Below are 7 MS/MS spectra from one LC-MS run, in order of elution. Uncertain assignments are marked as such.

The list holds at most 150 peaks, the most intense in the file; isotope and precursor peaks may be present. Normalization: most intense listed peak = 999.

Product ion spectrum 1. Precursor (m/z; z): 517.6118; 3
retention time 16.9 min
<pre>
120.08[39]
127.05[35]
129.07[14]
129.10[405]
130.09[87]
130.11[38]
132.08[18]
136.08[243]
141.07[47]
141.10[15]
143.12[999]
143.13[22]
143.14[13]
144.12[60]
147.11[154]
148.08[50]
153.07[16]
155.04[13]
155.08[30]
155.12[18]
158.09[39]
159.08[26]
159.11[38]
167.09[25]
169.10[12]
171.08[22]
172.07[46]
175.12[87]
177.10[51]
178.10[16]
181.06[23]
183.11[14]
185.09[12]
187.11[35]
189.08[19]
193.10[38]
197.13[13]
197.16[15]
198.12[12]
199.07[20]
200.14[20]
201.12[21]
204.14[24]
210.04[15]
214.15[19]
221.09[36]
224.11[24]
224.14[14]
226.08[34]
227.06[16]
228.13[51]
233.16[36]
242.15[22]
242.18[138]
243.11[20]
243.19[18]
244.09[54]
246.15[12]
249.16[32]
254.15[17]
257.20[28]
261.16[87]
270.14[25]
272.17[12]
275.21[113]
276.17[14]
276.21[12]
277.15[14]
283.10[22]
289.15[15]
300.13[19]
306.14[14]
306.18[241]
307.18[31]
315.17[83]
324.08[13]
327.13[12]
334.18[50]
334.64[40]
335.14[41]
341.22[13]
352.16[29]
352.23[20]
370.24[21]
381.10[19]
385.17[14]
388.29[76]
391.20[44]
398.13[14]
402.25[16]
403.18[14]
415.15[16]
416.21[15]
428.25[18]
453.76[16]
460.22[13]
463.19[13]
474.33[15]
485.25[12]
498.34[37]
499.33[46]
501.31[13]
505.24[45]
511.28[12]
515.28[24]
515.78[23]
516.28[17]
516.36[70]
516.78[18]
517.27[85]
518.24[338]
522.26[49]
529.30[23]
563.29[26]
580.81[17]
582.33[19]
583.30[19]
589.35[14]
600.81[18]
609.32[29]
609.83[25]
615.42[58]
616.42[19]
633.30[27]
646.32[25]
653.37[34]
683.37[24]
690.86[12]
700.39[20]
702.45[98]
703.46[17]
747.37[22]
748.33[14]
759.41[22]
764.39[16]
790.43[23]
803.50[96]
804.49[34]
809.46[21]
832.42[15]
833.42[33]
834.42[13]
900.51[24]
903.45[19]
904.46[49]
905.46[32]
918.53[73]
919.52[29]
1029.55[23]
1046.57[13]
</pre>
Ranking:
1) (+57.02)-IYGNQDTSVQLKK 0.75
Peak annotations: 129.10 (y1-H2O) | 130.09 (y1-NH3) | 130.11 (y1-H2O M+1) | 136.08 (imm. Y) | 143.12 (a1) | 144.12 (a1 M+1) | 147.11 (y1) | 159.11 (int. SV-CO) | 169.10 (int. SV-H2O) | 171.08 (int. TS-H2O) | 172.07 (int. GN) | 187.11 (int. SV) | 189.08 (int. TS) | 193.10 (int. YG-CO) | 200.14 (int. VQ-CO) | 214.15 (int. QL-CO) | 221.09 (int. YG) | 228.13 (int. VQ) | 242.15 (int. QL) | 242.18 (int. LK) | 243.11 (int. NQ) | 243.19 (int. LK M+1) | 244.09 (int. QD) | 257.20 (y2-H2O) | 275.21 (y2) | 276.21 (y2 M+1) | 300.13 (int. GNQ) | 306.18 (a2) | 307.18 (a2 M+1) | 315.17 (int. SVQ) | 334.18 (b2) | 335.14 (int. YGN) | 341.22 (int. VQL) | 370.24 (int. QLK) | 388.29 (y3) | 391.20 (b3) | 402.25 (y7²⁺) | 403.18 (int. DTSV) | 416.21 (int. TSVQ) | 428.25 (int. SVQL) | 463.19 (int. YGNQ) | 498.34 (y4-H2O) | 499.33 (y4-NH3) | 505.24 (b4) | 515.28 (y9-NH3²⁺) | 515.78 (y9-NH3²⁺ M+1) | 516.28 (y9-NH3²⁺ M+2) | 580.81 (y10²⁺) | 600.81 (y11-NH3²⁺) | 609.32 (y11²⁺) | 615.42 (y5) | 616.42 (y5 M+1) | 633.30 (b5) | 690.86 (y12²⁺) | 702.45 (y6) | 703.46 (y6 M+1) | 748.33 (b6) | 803.50 (y7) | 900.51 (y8-H2O) | 918.53 (y8) | 1029.55 (y9-NH3) | 1046.57 (y9)

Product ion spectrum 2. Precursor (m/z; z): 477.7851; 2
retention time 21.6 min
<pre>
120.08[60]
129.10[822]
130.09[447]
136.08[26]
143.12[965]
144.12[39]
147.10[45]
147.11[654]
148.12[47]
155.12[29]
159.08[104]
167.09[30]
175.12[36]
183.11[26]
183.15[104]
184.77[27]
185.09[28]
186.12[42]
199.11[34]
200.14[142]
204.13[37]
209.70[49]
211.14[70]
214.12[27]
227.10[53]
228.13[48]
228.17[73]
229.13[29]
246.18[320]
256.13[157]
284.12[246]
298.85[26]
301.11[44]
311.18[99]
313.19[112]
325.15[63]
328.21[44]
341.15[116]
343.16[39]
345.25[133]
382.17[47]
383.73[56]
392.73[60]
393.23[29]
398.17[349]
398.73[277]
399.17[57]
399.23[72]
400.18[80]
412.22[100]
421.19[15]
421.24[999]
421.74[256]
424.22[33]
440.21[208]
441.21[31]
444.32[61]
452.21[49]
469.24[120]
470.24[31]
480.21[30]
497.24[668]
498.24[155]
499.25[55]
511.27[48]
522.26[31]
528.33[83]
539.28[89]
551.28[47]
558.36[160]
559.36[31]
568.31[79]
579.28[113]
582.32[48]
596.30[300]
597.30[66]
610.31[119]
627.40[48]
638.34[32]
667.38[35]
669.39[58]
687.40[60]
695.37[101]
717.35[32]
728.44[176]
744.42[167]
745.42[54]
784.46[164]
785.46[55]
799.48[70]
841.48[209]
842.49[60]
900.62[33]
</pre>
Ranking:
1) LPE(+57.02)NVVVK 0.60
2) (+57.02)-LPENVVVK 0.30
Too few site-determining ions to place the modification firmly.
Peak annotations, assuming the first: 129.10 (y1-H2O) | 130.09 (y1-NH3) | 147.11 (y1) | 148.12 (y1 M+1) | 183.15 (a2) | 211.14 (b2) | 228.17 (y2-H2O) | 246.18 (y2) | 313.19 (int. NVV) | 345.25 (y3) | 382.17 (int. E(+57.02)NV-H2O) | 398.17 (int. PE(+57.02)N) | 399.17 (int. PE(+57.02)N M+1) | 400.18 (int. E(+57.02)NV) | 421.24 (y7²⁺) | 421.74 (y7²⁺ M+1) | 444.32 (y4) | 497.24 (int. PE(+57.02)NV) | 498.24 (int. PE(+57.02)NV M+1) | 558.36 (y5) | 559.36 (y5 M+1) | 582.32 (a5) | 596.30 (int. PE(+57.02)NVV) | 610.31 (b5) | 695.37 (int. PE(+57.02)NVVV) | 744.42 (y6) | 745.42 (y6 M+1) | 841.48 (y7) | 842.49 (y7 M+1)

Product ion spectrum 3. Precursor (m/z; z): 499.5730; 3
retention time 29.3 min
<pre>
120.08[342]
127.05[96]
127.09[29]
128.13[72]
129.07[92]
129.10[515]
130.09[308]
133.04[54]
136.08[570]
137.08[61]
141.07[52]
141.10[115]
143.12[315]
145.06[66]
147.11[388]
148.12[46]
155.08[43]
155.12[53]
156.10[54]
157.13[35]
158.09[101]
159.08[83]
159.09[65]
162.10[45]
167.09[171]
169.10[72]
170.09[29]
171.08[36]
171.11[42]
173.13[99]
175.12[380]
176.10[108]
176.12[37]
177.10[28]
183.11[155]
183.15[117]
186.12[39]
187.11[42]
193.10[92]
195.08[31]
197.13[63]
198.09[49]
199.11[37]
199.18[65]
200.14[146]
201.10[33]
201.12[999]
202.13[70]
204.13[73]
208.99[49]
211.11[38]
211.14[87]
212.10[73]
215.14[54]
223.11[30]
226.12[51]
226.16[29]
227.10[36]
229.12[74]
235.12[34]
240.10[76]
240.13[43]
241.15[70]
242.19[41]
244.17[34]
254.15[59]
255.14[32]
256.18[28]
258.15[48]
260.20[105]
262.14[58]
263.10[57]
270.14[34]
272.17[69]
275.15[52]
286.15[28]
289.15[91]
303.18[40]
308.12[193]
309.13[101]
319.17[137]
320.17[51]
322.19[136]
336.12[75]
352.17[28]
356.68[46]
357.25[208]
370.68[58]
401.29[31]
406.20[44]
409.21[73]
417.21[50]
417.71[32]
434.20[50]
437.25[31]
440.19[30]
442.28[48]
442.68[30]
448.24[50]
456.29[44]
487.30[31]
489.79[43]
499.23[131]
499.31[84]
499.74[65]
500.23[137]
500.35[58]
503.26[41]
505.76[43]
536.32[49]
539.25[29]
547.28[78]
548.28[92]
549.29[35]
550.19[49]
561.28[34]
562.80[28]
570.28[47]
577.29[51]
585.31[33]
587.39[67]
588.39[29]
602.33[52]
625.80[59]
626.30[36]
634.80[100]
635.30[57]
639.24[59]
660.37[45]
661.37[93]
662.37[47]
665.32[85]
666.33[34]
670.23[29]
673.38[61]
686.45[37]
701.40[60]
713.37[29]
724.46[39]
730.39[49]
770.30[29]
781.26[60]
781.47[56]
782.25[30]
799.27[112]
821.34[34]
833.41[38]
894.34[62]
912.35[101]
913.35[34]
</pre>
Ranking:
1) DLEEDH(+57.02)AC(+57.02)IPIK 0.60
2) DLEED(+57.02)HAC(+57.02)IPIK 0.10
Too few site-determining ions to place the modification firmly.
Peak annotations, assuming the first: 129.10 (y1-H2O) | 130.09 (y1-NH3) | 133.04 (imm. C(cam)) | 147.11 (y1) | 148.12 (y1 M+1) | 201.12 (a2) | 202.13 (a2 M+1) | 211.11 (b2-H2O) | 229.12 (b2) | 242.19 (y2-H2O) | 260.20 (y2) | 357.25 (y3) | 448.24 (y7²⁺) | 505.76 (y8²⁺) | 561.28 (y9-H2O²⁺) | 570.28 (y9²⁺) | 625.80 (y10-H2O²⁺) | 626.30 (y10-H2O²⁺ M+1) | 634.80 (y10²⁺) | 635.30 (y10²⁺ M+1) | 701.40 (y6)

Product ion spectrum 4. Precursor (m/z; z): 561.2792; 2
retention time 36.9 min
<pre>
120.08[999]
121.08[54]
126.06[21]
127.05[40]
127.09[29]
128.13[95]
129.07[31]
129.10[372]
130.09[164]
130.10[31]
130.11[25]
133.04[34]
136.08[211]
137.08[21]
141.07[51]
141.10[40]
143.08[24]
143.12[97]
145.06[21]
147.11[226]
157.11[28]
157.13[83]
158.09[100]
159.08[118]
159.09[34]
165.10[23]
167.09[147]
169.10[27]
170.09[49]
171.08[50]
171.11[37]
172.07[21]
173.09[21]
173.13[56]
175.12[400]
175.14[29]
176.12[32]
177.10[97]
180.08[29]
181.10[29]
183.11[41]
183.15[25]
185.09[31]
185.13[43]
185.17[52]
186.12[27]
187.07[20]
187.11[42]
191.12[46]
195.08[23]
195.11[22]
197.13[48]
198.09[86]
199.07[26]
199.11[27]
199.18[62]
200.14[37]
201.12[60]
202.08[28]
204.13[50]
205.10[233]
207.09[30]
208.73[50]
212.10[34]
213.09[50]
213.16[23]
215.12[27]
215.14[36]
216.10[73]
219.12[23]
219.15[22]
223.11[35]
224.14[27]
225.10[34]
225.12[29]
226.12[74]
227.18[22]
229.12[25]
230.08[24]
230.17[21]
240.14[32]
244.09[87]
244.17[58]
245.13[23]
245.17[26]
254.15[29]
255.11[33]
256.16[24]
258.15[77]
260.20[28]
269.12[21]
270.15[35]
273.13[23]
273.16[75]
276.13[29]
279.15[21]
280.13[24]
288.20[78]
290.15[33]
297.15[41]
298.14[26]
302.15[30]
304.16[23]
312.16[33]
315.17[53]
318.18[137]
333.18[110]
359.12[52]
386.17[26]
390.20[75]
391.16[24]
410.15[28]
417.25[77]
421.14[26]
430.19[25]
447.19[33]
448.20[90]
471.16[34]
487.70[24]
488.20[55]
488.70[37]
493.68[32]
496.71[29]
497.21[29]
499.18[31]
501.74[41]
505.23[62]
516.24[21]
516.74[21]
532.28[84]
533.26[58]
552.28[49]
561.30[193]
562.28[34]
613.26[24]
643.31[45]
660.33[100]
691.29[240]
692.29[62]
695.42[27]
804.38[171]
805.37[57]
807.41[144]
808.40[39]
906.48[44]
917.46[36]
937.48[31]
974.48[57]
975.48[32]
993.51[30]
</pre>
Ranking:
1) FGLLGEDGE(+57.02)K 0.55
2) FGLLGED(+57.02)GEK 0.10
3) FGLLGE(+57.02)DGEK 0.05
Too few site-determining ions to place the modification firmly.
Peak annotations, assuming the first: 120.08 (imm. F) | 121.08 (imm. F M+1) | 129.10 (y1-H2O) | 130.09 (y1-NH3) | 130.11 (y1-H2O M+1) | 147.11 (y1) | 177.10 (a2) | 205.10 (b2) | 315.17 (y2-H2O) | 318.18 (b3) | 333.18 (y2) | 359.12 (int. DGE(+57.02)) | 390.20 (y3) | 488.20 (y4-NH3) | 505.23 (y4) | 552.28 (p-H2O²⁺) | 691.29 (y6) | 692.29 (y6 M+1) | 804.38 (y7) | 805.37 (y7 M+1) | 917.46 (y8) | 974.48 (y9) | 975.48 (y9 M+1)

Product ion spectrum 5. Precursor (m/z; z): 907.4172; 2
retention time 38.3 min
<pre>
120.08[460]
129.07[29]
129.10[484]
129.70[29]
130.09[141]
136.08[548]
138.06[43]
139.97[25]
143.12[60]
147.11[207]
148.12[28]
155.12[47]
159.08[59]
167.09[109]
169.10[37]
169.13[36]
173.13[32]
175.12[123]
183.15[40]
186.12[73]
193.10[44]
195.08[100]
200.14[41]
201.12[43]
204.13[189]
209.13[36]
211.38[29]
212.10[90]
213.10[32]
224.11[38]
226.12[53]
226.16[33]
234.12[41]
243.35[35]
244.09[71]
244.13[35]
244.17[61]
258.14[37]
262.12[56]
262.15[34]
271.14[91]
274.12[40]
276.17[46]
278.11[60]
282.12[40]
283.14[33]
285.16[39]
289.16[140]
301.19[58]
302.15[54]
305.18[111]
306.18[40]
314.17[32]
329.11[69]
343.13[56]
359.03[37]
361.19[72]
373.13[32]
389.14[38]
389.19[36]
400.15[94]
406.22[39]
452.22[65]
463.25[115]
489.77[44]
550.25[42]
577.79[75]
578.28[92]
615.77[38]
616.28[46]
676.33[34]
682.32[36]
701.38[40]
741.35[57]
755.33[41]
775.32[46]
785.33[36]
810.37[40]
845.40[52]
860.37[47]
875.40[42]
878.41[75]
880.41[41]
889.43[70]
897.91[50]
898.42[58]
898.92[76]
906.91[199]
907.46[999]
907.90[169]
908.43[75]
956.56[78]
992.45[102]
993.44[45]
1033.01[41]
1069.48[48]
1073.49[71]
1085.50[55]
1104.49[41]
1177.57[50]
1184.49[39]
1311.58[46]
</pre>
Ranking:
1) (+27.99)-IFYNQQNHYDGTTGK 0.90
Elemental formula: C80H112N22O27; Error: +7.2 ppm
Peak annotations: 120.08 (imm. F) | 129.10 (y1-H2O) | 130.09 (y1-NH3) | 136.08 (imm. Y) | 147.11 (y1) | 148.12 (y1 M+1) | 186.12 (y2-H2O) | 204.13 (y2) | 271.14 (b2-H2O) | 289.16 (b2) | 305.18 (y3) | 452.22 (b3) | 463.25 (y5) | 578.28 (y6) | 615.77 (y11-H2O²⁺) | 616.28 (y11-NH3²⁺) | 741.35 (y7) | 755.33 (b12²⁺) | 878.41 (y8) | 992.45 (y9) | 993.44 (y9 M+1) | 1073.49 (b8)

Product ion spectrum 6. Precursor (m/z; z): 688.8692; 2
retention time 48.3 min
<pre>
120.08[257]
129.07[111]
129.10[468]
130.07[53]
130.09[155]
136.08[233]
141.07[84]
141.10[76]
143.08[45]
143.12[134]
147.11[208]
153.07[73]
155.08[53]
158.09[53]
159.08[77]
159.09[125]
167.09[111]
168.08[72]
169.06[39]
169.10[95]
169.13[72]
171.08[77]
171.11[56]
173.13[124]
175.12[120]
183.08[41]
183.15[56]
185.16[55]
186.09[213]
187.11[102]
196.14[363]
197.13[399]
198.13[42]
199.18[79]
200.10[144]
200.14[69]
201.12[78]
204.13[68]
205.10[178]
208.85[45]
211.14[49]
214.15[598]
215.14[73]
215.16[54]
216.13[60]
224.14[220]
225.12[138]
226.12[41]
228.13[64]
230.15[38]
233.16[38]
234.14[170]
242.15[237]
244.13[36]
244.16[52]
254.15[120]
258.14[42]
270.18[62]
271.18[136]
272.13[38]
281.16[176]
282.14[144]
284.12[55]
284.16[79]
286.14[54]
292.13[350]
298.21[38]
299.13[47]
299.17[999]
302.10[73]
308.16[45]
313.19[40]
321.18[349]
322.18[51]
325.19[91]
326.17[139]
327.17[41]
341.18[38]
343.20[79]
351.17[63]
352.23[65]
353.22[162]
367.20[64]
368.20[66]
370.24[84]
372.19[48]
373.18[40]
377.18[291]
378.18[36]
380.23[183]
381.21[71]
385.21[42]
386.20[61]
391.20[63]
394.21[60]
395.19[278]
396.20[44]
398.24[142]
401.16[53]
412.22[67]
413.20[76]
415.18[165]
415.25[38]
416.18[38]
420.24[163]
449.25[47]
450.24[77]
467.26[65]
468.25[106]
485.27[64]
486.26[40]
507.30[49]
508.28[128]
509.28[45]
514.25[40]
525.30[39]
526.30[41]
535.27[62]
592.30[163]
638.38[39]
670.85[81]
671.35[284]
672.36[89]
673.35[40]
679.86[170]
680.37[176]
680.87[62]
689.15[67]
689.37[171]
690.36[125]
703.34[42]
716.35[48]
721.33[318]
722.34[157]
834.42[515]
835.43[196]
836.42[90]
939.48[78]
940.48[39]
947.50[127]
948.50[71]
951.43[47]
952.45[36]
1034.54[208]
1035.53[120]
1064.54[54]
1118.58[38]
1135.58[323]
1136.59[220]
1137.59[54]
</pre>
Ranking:
1) QLTSLLED(+57.02)VSSK 0.45
2) QLTSLLE(+57.02)DVSSK 0.30
Too few site-determining ions to place the modification firmly.
Peak annotations, assuming the first: 129.10 (y1-H2O) | 130.09 (y1-NH3) | 147.11 (y1) | 214.15 (a2) | 215.16 (a2 M+1) | 216.13 (y2-H2O) | 224.14 (b2-H2O) | 225.12 (b2-NH3) | 234.14 (y2) | 242.15 (b2) | 321.18 (y3) | 322.18 (y3 M+1) | 325.19 (b3-H2O) | 326.17 (b3-NH3) | 327.17 (b3-NH3 M+1) | 343.20 (b3) | 401.16 (int. ED(+57.02)V) | 412.22 (b4-H2O) | 413.20 (b4-NH3) | 415.18 (int. LED(+57.02)) | 416.18 (int. LED(+57.02) M+1) | 420.24 (y4) | 514.25 (int. LED(+57.02)V) | 525.30 (b5-H2O) | 592.30 (y5) | 638.38 (b6-H2O) | 679.86 (p-H2O²⁺) | 680.37 (p-H2O²⁺ M+1) | 680.87 (p-H2O²⁺ M+2) | 721.33 (y6) | 722.34 (y6 M+1) | 834.42 (y7) | 835.43 (y7 M+1) | 939.48 (b8-H2O) | 940.48 (b8-H2O M+1) | 947.50 (y8) | 948.50 (y8 M+1) | 1034.54 (y9) | 1035.53 (y9 M+1) | 1135.58 (y10) | 1136.59 (y10 M+1) | 1137.59 (y10 M+2)

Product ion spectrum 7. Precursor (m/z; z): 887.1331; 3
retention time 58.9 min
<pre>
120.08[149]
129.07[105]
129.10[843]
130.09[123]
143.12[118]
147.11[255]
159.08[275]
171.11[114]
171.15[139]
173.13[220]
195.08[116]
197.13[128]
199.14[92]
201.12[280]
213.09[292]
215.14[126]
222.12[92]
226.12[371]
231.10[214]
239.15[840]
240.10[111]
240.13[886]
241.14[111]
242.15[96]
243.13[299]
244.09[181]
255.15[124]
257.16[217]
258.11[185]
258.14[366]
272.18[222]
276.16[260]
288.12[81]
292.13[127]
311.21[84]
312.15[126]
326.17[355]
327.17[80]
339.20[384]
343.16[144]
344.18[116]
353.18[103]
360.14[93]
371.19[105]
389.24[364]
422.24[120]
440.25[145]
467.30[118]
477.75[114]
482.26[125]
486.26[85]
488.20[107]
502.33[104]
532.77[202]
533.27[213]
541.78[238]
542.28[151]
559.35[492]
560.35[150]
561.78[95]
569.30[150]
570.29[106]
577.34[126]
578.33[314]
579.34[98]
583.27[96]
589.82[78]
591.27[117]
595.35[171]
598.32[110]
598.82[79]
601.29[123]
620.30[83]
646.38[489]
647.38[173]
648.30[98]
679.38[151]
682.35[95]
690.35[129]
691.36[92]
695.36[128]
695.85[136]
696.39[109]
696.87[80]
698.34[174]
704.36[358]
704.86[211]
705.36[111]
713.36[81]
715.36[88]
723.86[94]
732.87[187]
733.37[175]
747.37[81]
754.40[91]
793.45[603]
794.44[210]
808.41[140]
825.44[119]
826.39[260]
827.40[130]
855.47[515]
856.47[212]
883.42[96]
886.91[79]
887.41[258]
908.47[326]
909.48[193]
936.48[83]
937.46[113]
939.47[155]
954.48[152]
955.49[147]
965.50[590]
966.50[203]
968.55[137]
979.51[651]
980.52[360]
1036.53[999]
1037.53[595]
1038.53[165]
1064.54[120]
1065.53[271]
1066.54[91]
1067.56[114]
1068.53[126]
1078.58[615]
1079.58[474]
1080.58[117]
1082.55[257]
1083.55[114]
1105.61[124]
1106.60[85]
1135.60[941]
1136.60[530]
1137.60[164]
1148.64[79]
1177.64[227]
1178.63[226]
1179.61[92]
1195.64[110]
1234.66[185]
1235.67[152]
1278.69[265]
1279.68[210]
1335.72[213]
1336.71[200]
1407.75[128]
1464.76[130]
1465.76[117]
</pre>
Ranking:
1) QKPQITEEQLETVVAD(+57.02)FSGLLEK 0.45
2) QKPQITEEQLE(+57.02)TVVADFSGLLEK 0.25
Too few site-determining ions to place the modification firmly.
Peak annotations, assuming the first: 120.08 (b2-H2O²⁺) | 129.10 (y1-H2O) | 130.09 (y1-NH3) | 143.12 (int. VA-CO) | 147.11 (y1) | 171.11 (int. VA) | 171.15 (int. VV-CO) | 173.13 (int. TV-CO) | 197.13 (int. IT-H2O) | 199.14 (int. VV) | 201.12 (int. TV) | 213.09 (int. TE-H2O) | 215.14 (int. IT) | 226.12 (int. PQ) | 231.10 (int. TE) | 239.15 (b2-H2O) | 240.10 (int. EQ-H2O) | 240.13 (b2-NH3) | 241.14 (b2-NH3 M+1) | 242.15 (int. QI) | 243.13 (int. LE) | 244.09 (int. AD(+57.02)) | 257.16 (b2) | 258.11 (int. EQ) | 258.14 (y2-H2O) | 276.16 (y2) | 292.13 (int. FSG) | 339.20 (int. PQI) | 343.16 (int. VAD(+57.02)) | 353.18 (int. EQL-H2O) | 360.14 (int. TEE) | 371.19 (int. EQL) | 389.24 (y3) | 440.25 (int. PQIT) | 467.30 (int. KPQI) | 477.75 (b8²⁺) | 482.26 (b4) | 488.20 (int. TEEQ) | 502.33 (y4) | 532.77 (b9-H2O²⁺) | 533.27 (b9-NH3²⁺) | 541.78 (b9²⁺) | 542.28 (b9²⁺ M+1) | 559.35 (y5) | 560.35 (y5 M+1) | 569.30 (int. PQITE) | 570.29 (int. PQITE M+1) | 577.34 (b5-H2O) | 578.33 (b5-NH3) | 579.34 (b5-NH3 M+1) | 589.82 (b10-NH3²⁺) | 595.35 (b5) | 598.32 (b10²⁺) | 646.38 (y6) | 647.38 (y6 M+1) | 679.38 (b6-NH3) | 704.36 (b12-H2O²⁺) | 704.86 (b12-H2O²⁺ M+1) | 705.36 (b12-H2O²⁺ M+2) | 713.36 (b12²⁺) | 732.87 (y13²⁺) | 733.37 (y13²⁺ M+1) | 754.40 (b13-NH3²⁺) | 793.45 (y7) | 794.44 (y7 M+1) | 808.41 (b7-NH3) | 825.44 (b7) | 936.48 (b8-H2O) | 937.46 (b8-NH3) | 954.48 (b8) | 955.49 (b8 M+1) | 965.50 (y8) | 966.50 (y8 M+1) | 1036.53 (y9) | 1037.53 (y9 M+1) | 1038.53 (y9 M+2) | 1064.54 (b9-H2O) | 1065.53 (b9-NH3) | 1066.54 (b9-NH3 M+1) | 1082.55 (b9) | 1083.55 (b9 M+1) | 1135.60 (y10) | 1136.60 (y10 M+1) | 1137.60 (y10 M+2) | 1177.64 (b10-H2O) | 1178.63 (b10-NH3) | 1195.64 (b10) | 1234.66 (y11) | 1235.67 (y11 M+1) | 1335.72 (y12) | 1464.76 (y13) | 1465.76 (y13 M+1)

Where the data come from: The enzyme used for digestion was trypsin. The spectra come from Q Exactive HF, and fragmentation was by HCD.